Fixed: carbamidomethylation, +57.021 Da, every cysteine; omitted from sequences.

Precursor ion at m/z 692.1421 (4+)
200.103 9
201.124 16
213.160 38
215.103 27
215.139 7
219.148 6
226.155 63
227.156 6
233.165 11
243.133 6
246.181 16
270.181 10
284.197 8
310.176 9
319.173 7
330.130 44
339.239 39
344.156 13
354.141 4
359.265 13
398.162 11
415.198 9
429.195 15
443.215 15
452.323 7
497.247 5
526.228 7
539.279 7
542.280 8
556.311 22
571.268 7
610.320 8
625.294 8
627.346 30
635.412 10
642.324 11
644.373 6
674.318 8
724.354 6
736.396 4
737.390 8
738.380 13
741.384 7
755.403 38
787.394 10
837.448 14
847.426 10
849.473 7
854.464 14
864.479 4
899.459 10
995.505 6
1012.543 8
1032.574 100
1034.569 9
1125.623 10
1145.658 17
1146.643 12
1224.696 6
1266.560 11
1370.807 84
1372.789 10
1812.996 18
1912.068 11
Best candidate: IVATGNAQVVDVDIPKLPANDYILVK - very high
Elemental formula: C126H209N31O38
Calculated mass: 2764.5375 Da
Mass error: +0.7 ppm
Explained intensity: 72%
Bonds covered: 14 of 25
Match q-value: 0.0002
Species: Verticillium dahliae
Neutral mass: 2764.539 Da
What each peak is: 246.181 is y2 | 359.265 is y3 | 635.412 is y5 | 864.479 is y7 | 1032.574 is y9 | 1145.658 is y10 | 1370.807 is y12 | 1812.996 is y16 | 1912.068 is y17 | 213.160 is b2 | 284.197 is b3 | 556.311 is b6 | 627.346 is b7 | 755.403 is b8 | 854.464 is b9 | 539.279 is b6-17 | 610.320 is b7-17 | 737.390 is b8-18 | 738.380 is b8-17 | 837.448 is b9-17 | 200.103 is internal AQ | 215.103 is internal VD | 226.155 is internal PK | 330.130 is internal DVD | 339.239 is internal IPK | 344.156 is internal ATGN | 429.195 is internal VDVD | 443.215 is internal DVDI | 452.323 is internal IPKL | 674.318 is internal PANDYI

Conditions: Sample origin: Verticillium dahliae JR2. Conditions of this sample: strain: JR2; material: mycelium; medium: potato dextrose medium; time: 5 days growth; extract: GFP-Trap pull-down eluate. The sample was digested using trypsin. The spectra were recorded on Q Exactive HF. These are deconvoluted peaks, so an ion of higher charge, the precursor included, can appear at its 1+ m/z.